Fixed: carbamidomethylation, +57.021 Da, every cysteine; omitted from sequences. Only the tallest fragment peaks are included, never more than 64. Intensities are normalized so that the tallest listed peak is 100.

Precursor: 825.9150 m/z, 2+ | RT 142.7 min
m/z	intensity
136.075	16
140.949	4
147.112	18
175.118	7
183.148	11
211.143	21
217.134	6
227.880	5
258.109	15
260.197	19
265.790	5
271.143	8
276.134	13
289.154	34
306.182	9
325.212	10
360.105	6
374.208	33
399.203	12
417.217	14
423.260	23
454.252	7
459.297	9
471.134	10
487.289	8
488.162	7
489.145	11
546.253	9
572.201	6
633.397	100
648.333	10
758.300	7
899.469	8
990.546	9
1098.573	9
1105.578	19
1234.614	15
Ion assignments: 633.397 is y5 | 289.154 is b2 | 374.208 is internal PLY | 423.260 is y3 | 211.143 is internal IP | 1105.578 is y9 | 260.197 is y2 | 147.112 is y1 | 136.075 is imm Y | 1234.614 is y10 | 258.109 is internal QE | 417.217 is b3 | 276.134 is internal FQ | 399.203 is b3-H2O | 183.148 is internal IP-CO | 489.145 is internal EDDE | 990.546 is y8 | 546.253 is b4 | 487.289 is internal IPLY | 271.143 is b2-H2O | 758.300 is b6-H2O | 488.162 is internal QEDD | 360.105 is internal EDD
Match: [+27.9949]-LFQEDDEIPLYLK [probable, 85%]
Mods: formylation on the N-terminus | Chemical formula: C77H115N15O25 | Mass error: -2.1 ppm | Matched intensity: 80% | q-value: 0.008 | Protein match: Cytochrome c oxidase subunit 7A2, mitochondrial (COX7A2, P14406) | Residues: 34-46

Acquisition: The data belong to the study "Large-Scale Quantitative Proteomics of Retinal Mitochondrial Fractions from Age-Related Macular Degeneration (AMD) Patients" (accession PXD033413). The origin of the sample is Homo sapiens. Conditions of this sample: material: retinal pigment epithelium, organelle-enriched fraction; clinical group: early AMD (Minnesota Grading System stage 2). The protease here was trypsin. Spectra from Orbitrap Fusion Lumos.